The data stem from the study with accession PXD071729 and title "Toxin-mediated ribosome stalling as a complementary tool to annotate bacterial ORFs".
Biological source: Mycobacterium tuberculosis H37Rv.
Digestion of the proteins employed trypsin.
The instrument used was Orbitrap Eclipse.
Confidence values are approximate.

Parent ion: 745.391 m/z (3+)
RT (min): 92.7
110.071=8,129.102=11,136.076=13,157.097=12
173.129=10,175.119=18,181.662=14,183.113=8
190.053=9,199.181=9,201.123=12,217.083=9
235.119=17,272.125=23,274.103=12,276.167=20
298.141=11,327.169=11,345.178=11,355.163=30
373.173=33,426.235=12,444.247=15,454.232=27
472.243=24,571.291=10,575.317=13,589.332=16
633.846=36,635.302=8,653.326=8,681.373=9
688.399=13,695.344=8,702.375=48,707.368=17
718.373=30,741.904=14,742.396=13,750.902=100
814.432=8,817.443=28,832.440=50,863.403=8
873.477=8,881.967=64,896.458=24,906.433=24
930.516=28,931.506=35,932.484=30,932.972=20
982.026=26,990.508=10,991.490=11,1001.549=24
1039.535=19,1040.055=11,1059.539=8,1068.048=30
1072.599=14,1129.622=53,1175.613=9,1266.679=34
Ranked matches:
1) VGDTVVYPHHGAALVEAIETR, 0.99
Mods: none; Share of listed intensity explained: 74%; Cleavages seen: 17 of 20; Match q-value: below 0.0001; Source protein: RNA polymerase-binding transcription factor CarD (carD, P9WJG3); Residues: 5-25; Protein's organism: Mycobacterium tuberculosis; Measured neutral mass: 2233.151 Da
Fragment ions: 110.07 [immonium H] | 129.10 [a2] | 136.08 [immonium Y] | 157.10 [b2] | 173.13 [internal TV-CO] | 175.12 [y1] | 183.11 [internal TV-H2O] | 201.12 [internal TV] | 217.08 [internal DT] | 235.12 [internal PH] | 272.13 [b3] | 274.10 [internal GDT] | 276.17 [y2] | 345.18 [a4] | 355.16 [b4-H2O] | 373.17 [b4] | 444.25 [a5] | 454.23 [b5-H2O] | 472.24 [b5] | 589.33 [y5] | 633.85 [y12²⁺] | 702.38 [y13²⁺] | 718.37 [y6] | 741.90 [y14-H2O²⁺] | 742.40 [y14-NH3²⁺] | 750.90 [y14²⁺] | 817.44 [y7] | 832.44 [y15²⁺] | 881.97 [y16²⁺] | 930.52 [y8] | 931.51 [y17²⁺] | 982.03 [y18²⁺] | 1039.54 [y19²⁺] | 1059.54 [y20-NH3²⁺] | 1068.05 [y20²⁺] | 1072.60 [y10] | 1129.62 [y11] | 1266.68 [y12]